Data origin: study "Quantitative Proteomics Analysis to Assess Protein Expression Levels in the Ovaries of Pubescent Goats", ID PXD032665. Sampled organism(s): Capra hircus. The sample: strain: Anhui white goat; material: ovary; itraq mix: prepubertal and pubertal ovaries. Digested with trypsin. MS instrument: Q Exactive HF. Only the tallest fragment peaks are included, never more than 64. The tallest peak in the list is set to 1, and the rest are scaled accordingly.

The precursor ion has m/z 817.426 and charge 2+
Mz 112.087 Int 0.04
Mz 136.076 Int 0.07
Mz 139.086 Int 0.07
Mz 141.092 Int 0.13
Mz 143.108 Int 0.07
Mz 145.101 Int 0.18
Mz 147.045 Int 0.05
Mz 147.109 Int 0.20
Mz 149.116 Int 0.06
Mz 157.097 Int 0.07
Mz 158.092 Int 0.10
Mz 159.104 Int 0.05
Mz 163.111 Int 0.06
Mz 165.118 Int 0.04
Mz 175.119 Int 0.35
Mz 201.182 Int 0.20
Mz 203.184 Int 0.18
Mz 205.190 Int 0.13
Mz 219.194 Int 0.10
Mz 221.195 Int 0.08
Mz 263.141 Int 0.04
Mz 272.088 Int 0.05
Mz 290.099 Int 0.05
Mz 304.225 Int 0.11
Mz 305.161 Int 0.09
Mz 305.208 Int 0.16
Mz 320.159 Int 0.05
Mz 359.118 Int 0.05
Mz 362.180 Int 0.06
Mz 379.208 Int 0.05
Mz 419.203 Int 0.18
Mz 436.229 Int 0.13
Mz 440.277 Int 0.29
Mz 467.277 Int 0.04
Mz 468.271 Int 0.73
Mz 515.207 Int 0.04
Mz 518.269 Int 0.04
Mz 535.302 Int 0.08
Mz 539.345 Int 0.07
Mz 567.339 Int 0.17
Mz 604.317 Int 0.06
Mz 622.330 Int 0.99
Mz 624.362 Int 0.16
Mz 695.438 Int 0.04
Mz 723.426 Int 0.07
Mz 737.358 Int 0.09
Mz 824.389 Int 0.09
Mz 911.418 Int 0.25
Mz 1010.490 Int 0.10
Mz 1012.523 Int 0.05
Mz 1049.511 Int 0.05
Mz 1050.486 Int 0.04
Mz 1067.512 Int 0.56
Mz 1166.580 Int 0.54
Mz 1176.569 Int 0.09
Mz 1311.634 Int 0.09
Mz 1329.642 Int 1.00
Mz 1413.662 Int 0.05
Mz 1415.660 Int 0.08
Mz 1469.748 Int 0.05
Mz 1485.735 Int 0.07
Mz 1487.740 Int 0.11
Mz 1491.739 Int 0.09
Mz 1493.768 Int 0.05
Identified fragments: y1 +R = 175.12, y3 +GF = 379.21, y4 +G = 436.23, y5 +V = 535.30, y6 +S = 622.33, y7 +D = 737.36, y8 +S = 824.39, y9 +S = 911.42, y10 +V = 1010.49, y11 +G = 1067.51, y12 +V = 1166.58, b1 +[+304.2054]-Y = 468.27, b2 +V = 567.34, b3 +G = 624.36, b4 +V = 723.43, b7 +SSD = 1012.52, y1-NH3 = 158.09, y2-NH3 = 305.16, y3-NH3 = 362.18, y4-NH3 = 419.20, y5-NH3 = 518.27, y6-H2O = 604.32, y11-H2O = 1049.51, y11-NH3 = 1050.49, a1 = 440.28, a2 = 539.35, a4 = 695.44, internal VG = 157.10, internal SSD-H2O = 272.09, internal SSD = 290.10, imm(R-NH3) = 112.09, imm(Y) = 136.08
Matches:
1. [+304.2054]-YVGVSSDSVGGFR [firm]
Molecular formula: C65[13C]7H112N19[15N]O23 | Calculated monoisotopic mass: 1632.8414 Da | Explained intensity: 60% | Neutral mass: 1632.837 Da